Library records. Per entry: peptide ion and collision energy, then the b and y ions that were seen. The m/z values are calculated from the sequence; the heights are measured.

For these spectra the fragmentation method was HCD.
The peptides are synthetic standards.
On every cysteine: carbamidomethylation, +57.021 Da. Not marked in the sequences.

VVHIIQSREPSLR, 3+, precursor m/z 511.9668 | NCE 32
175.119 | 7 <y1+>; 199.144 | 4 <b2+>; 336.203 | 21 <b3+>; 422.735 | 1 <y7++>; 449.287 | 1 <b4+>; 472.288 | 13 <y4+>; 486.765 | 6 <y8++>; 543.307 | 59 <y9++>; 599.849 | 93 <y10++>; 601.330 | 3 <y5+>
668.378 | 100 <y11++>; 717.912 | 7 <y12++>

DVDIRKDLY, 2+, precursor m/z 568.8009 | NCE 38
182.081 | 38 <y1+>; 215.103 | 36 <b2+>; 295.165 | 9 <y2+>; 330.130 | 21 <b3+>; 364.208 | 12 <b6++>; 404.240 | 18 <y6++>; 421.722 | 30 <b7++>; 461.753 | 9 <y7++>; 478.264 | 7 <b8++>; 511.287 | 7 <y8++>
538.287 | 7 <y4+>; 599.315 | 5 <b5+>; 694.388 | 19 <y5+>; 727.410 | 16 <b6+>; 807.472 | 53 <y6+>; 842.437 | 60 <b7+>; 922.499 | 100 <y7+>; 955.521 | 6 <b8+>

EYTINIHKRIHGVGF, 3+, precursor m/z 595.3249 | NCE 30
166.086 | 43 <y1+>; 223.108 | 41 <y2+>; 293.113 | 9 <b2+>; 322.176 | 2 <y3+>; 379.198 | 3 <y4+>; 394.161 | 2 <b3+>; 457.272 | 4 <y8++>; 516.257 | 6 <y5+>; 525.801 | 25 <y9++>; 582.343 | 17 <y10++>
629.341 | 2 <y6+>; 639.365 | 81 <y11++>; 695.907 | 47 <y12++>; 703.389 | 2 <b11++>; 731.899 | 2 <b12++>; 746.431 | 100 <y13++>; 781.434 | 3 <b13++>; 785.442 | 5 <y7+>; 809.944 | 7 <b14++>; 827.962 | 9 <y14++>
913.537 | 7 <y8+>; 1050.596 | 6 <y9+>; 1277.723 | 1 <y11+>